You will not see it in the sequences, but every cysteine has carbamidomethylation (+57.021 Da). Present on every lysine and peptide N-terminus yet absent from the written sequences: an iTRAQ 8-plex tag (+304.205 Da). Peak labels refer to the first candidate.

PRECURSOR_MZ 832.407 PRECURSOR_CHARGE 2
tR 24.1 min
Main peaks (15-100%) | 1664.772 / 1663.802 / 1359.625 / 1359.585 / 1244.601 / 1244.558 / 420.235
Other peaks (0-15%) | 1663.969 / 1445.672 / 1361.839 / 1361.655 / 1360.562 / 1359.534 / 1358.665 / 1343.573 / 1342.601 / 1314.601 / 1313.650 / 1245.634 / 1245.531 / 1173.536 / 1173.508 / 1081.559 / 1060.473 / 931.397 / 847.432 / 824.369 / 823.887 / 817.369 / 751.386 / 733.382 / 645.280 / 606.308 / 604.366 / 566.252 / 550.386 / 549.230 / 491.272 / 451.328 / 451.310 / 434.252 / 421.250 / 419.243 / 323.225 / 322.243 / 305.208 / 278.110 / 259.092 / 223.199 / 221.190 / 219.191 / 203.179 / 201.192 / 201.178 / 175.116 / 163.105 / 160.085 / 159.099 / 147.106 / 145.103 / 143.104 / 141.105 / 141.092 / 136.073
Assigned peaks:
175.116  y(1)+ +R
817.369  y(6)+
931.397  y(7)+ +N
1173.536  y(9)+ +LE
1244.558  y(10)+ +A
420.235  b(1)+ +N(+0.98)
491.272  b(2)+ +A
604.366  b(3)+ +L
847.432  b(5)+ +EN
1081.559  b(7)+ +YA
1244.601  b(8)+ +Y
1358.665  b(9)+ +N
823.887  p-NH3++
136.073  imm Y
305.208  cleaved tag
Top hit: N(+0.98)ALENYAYNMR (confidence 0.99)
Modifications: deamidation on N1; Formula: C65[13C]7H110N19[15N]O23S; Explained intensity: 27%; Bond coverage: 9 of 10; Residues whose order the peaks leave open: Y6-A7

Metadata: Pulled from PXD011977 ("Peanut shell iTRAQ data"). The specimen is from Arachis hypogaea. Conditions of this sample: run type: fraction series; material: shell; extract: high-pH reversed-phase peptide fraction; itraq channels: mixed treatment conditions. The protein sample was treated with trypsin for digestion. Source instrument: TripleTOF 5600.